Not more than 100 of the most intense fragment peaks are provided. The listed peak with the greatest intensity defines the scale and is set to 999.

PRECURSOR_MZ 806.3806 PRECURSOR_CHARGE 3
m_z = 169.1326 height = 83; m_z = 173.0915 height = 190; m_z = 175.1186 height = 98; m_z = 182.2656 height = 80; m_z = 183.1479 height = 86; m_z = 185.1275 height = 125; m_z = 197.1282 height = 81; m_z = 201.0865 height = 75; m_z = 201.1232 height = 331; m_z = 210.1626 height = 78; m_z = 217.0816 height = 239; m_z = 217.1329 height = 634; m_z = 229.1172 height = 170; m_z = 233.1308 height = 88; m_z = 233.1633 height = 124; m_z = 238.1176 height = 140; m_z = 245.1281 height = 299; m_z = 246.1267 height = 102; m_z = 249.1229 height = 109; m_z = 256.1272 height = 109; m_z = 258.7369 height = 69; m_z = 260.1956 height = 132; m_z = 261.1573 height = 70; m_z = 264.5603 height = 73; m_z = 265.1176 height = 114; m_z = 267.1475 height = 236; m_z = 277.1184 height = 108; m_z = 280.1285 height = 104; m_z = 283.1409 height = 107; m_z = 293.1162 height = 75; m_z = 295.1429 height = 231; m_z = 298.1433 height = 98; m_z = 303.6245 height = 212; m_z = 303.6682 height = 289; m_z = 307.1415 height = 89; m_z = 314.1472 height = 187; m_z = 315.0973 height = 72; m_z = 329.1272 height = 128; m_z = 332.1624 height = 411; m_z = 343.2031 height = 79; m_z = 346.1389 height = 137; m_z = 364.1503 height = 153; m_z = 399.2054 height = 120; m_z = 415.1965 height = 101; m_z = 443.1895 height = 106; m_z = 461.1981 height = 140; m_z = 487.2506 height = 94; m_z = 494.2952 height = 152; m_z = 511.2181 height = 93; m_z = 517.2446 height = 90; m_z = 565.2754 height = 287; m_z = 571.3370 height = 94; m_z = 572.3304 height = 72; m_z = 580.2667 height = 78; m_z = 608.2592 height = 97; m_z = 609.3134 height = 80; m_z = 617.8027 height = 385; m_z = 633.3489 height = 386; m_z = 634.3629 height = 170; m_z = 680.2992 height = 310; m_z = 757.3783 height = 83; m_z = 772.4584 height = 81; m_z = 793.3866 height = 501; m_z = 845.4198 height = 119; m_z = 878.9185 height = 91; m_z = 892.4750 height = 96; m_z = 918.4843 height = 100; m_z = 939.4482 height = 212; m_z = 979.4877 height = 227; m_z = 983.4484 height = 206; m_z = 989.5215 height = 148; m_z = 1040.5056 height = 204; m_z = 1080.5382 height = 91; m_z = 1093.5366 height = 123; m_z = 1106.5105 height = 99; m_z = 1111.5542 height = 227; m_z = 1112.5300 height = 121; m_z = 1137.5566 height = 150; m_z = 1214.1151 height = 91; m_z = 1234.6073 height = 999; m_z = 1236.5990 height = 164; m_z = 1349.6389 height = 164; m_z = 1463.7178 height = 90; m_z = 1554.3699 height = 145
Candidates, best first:
#1 EAPFSEFFLDPGTSVLDTC[Carbamidomethyl]R[Deamidated]K | toss-up
Neutral mass: 2416.120 Da
Ion assignments: 565.2754: y4+ | 283.1409: y4++ | 680.2992: y5+ +D | 793.3866: y6+ +L | 979.4877: y8+ +SV | 1080.5382: y9+ +T | 1137.5566: y10+ +G | 1234.6073: y11+ +P | 617.8027: y11++ | 1349.6389: y12+ +D | 201.0865: b2+ +EA | 298.1433: b3+ +P | 280.1285: b3-H2O+ | 173.0915: a2+ | 238.1176: int. PGT-H2O | 256.1272: int. PGT | 314.1472: int. PFS-H2O | 332.1624: int. PFS | 346.1389: int. FSE-H2O | 364.1503: int. FSE | 511.2181: int. FSEF

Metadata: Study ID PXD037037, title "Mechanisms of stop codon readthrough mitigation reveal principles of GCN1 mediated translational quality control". Species listed for the study: Caenorhabditis elegans and Homo sapiens. Proteolytic enzyme: trypsin. The instrument was Q Exactive HF, and the fragmentation method was HCD.